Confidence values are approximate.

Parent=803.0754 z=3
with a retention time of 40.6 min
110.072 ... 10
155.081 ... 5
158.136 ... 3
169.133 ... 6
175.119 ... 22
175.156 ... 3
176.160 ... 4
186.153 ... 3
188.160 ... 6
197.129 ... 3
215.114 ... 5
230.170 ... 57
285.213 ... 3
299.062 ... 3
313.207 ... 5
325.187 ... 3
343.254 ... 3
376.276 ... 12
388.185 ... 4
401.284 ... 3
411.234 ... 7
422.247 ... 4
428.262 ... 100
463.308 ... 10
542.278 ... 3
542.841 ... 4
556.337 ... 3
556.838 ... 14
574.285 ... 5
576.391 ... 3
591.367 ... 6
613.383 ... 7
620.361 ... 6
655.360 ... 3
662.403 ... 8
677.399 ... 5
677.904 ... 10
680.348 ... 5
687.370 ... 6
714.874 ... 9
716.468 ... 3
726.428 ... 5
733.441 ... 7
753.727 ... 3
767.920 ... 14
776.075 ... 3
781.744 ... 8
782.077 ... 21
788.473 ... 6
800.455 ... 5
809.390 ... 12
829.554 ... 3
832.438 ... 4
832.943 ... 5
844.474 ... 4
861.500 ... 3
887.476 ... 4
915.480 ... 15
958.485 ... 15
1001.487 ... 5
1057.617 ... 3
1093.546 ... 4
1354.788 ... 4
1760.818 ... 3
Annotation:
175.119,y1
428.262,y4
680.348,y6
809.390,y7
714.874,y10 2+
411.234,y4-NH3
574.285,b3-CH4SO
687.370,b4-CH4SO
800.455,b5-CH4SO
915.480,b6-CH4SO
781.744,parent-CH4SO 3+
620.361,internal DK[TMT6plex]F
733.441,internal IDK[TMT6plex]F
110.072,imm. H
230.170,cleaved tag
782.077,parent-CH4SO 3+ isotope
Assignment: [TMT6plex]-M[Oxidation]C[Carbamidomethyl]TLIDK[TMT6plex]FDEHDGPVR (prob. 90%)
Mods: a TMT 6/10/11-plex tag on the N-terminus, oxidation on M1, carbamidomethylation on C2 and a TMT 6/10/11-plex tag on K7 | Monoisotopic mass: 2406.2077 Da | Precursor mass error: -1.4 ppm | Bond coverage: 5 of 15 | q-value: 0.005 | Taxon: Mus musculus | Precursor neutral mass: 2406.204 Da | Order taken from the database: M1-D6, K7-D9, H11-D12, G13-V15

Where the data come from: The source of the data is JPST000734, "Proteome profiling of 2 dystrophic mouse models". Sampled organism(s): Mus musculus. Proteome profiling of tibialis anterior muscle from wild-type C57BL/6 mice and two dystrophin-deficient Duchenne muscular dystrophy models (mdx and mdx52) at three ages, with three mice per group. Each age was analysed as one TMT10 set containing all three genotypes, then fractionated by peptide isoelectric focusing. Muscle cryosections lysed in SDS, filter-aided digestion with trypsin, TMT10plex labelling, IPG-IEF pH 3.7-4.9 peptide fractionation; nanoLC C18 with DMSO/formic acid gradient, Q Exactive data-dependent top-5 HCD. Recorded for this sample: strain: C57BL/6 background; material: tibialis anterior muscle; health: mixed: healthy and Duchenne muscular dystrophy models; multiplexed genotypes: wild type, mdx, mdx52 (3 mice each); fraction: IEF fraction 68. The peptides come from proteins digested with trypsin. Spectra were acquired by HCD fragmentation; the instrument was Q Exactive.